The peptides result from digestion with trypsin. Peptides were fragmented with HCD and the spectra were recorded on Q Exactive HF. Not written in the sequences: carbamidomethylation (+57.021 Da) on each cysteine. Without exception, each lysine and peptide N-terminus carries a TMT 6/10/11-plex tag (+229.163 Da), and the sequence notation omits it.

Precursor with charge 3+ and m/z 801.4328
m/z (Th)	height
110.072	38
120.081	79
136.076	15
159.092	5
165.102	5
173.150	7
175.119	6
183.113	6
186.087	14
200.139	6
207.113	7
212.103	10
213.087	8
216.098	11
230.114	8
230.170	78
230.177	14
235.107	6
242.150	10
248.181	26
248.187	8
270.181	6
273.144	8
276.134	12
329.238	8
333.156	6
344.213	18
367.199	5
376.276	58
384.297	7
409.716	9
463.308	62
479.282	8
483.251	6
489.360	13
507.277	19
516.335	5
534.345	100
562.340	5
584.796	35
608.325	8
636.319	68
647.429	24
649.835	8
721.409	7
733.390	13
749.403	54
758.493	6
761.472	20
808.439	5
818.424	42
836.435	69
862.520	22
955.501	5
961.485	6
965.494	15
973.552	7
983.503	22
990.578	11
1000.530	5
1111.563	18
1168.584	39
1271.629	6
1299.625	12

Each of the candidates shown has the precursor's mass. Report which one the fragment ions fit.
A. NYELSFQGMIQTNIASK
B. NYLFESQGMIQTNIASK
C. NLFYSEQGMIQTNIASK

A, which is NYELSFQGMIQTNIASK. A count of matched b and y ions gives 16 for A, 14 for B and 13 for C.

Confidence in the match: very strong, 99%
Peak annotations:
immonium F 120.081
immonium Y 136.076
int(QG) 186.087
int(SF-CO) 207.113
int(QT-H2O) 212.103
int(TN) 216.098
int(QT) 230.114
intact tag 230.170
int(SF) 235.107
int(IQ) 242.150
int(FQ) 276.134
int(FQG) 333.156
b1 344.213
y1 376.276
y2 463.308
a2 479.282
b2 507.277
y3-H2O 516.335
y3 534.345
a3 608.325
b3 636.319
y4 647.429
a4 721.409
b4 749.403
y5 761.472
a5 808.439
b5-H2O 818.424
b5 836.435
y6 862.520
b6-H2O 965.494
y7-NH3 973.552
b6 983.503
y7 990.578
b7 1111.563
b8 1168.584
a9 1271.629
b9 1299.625